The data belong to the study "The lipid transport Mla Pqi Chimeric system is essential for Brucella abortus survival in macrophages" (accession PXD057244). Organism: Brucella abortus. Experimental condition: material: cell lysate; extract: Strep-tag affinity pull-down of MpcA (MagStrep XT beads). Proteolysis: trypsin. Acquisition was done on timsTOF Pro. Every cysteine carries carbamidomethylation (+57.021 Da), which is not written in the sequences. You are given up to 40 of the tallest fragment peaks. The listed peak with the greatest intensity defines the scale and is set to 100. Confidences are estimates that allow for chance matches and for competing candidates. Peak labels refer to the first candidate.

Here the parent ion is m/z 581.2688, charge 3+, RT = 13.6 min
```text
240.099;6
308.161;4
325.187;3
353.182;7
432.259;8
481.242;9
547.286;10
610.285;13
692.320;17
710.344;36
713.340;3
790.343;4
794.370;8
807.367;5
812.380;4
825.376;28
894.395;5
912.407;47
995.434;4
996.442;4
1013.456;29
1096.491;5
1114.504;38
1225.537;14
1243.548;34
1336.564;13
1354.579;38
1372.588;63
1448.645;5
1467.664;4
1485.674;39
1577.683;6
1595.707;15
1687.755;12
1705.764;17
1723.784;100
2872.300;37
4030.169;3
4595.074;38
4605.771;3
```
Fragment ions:
y3 +REK: 432.259
y4 +D: 547.286
y5 +Y: 710.344
y6 +D: 825.376
y7 +S: 912.407
y8 +T: 1013.456
y9 +T: 1114.504
y10 +E: 1243.548
y11 +E: 1372.588
y12 +I: 1485.674
y13(2+) +Q: 807.367
y7-H2O: 894.395
y9-H2O: 1096.491
y10-H2O: 1225.537
y11-H2O: 1354.579
y12-H2O: 1467.664
b2-NH3: 240.099
b3-NH3: 353.182
b4-H2O: 481.242
b5-H2O: 610.285
b7-H2O: 812.380
b12-H2O: 1448.645
b13-H2O: 1577.683
Assignment: QQIEETTSDYDREK (99%)
Formula: C71H112N20O31
Monoisotopic mass: 1740.7802 Da
Mass error: +2.5 ppm
Cleavages seen: 11 of 13
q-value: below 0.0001
From protein: Chaperonin GroEL (groEL, P0CB35)
Location: 351-364